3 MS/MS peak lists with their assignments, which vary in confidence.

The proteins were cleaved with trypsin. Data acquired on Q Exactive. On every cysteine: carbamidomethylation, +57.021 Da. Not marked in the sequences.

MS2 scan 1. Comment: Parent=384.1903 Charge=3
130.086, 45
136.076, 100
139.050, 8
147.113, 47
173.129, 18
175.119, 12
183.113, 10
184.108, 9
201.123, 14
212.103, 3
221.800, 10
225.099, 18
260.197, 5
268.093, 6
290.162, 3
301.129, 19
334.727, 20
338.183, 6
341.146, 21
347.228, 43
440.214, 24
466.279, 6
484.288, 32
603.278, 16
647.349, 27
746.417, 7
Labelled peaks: y1+ (147.113), y2+ (260.197), y3+ (347.228), y4+ (484.288), y5+ (647.349), y6+ (746.417), y1-NH3+ (130.086), y4-H2O+ (466.279), b3-CH4SO+ (212.103), b4-CH4SO+ (341.146), b5-CH4SO+ (440.214), b6-CH4SO+ (603.278), int(SL-CO) (173.129), int(SL-H2O) (183.113), int(SL) (201.123), int(HS) (225.099), int(YH) (301.129), int(HSL) (338.183), Imm-Y (136.076)
Peptide: M[Oxidation]GAEVYHSLK
P(correct): 99%

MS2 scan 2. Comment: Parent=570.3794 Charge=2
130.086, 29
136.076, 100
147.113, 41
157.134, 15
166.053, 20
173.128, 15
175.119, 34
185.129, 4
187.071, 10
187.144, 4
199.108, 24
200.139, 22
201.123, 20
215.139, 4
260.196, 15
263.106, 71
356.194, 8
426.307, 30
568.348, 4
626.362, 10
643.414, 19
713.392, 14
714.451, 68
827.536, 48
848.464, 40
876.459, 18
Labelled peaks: y1+ (147.113), y2+ (260.196), y7+ (643.414), y8+ (714.451), y9+ (827.536), b2+ (185.129), b4+ (426.307), y1-NH3+ (130.086), a2+ (157.134)
Peptide: LAKLAGGVAVIK
P(correct): 50%
Not ruled out: LAKLAGGVAVLK (prob. 50%)
These differ only by I and L, which have the same mass.

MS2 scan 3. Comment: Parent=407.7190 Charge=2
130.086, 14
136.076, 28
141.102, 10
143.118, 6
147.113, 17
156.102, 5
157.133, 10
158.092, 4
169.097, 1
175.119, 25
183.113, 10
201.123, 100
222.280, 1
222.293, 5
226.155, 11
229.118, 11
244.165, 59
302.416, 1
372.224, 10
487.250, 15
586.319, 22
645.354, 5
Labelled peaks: y1+ (147.113), y2+ (244.165), y4+ (372.224), y5+ (487.250), y6+ (586.319), b2+ (229.118), y1-NH3+ (130.086), y2-H2O+ (226.155), a2+ (201.123), int(AP-CO) (141.102), int(AP) (169.097)
Peptide: DLVDGAPK
P(correct): 70%
Not ruled out: DIVDGAPK (prob. 25%)
These differ only by I and L, which have the same mass.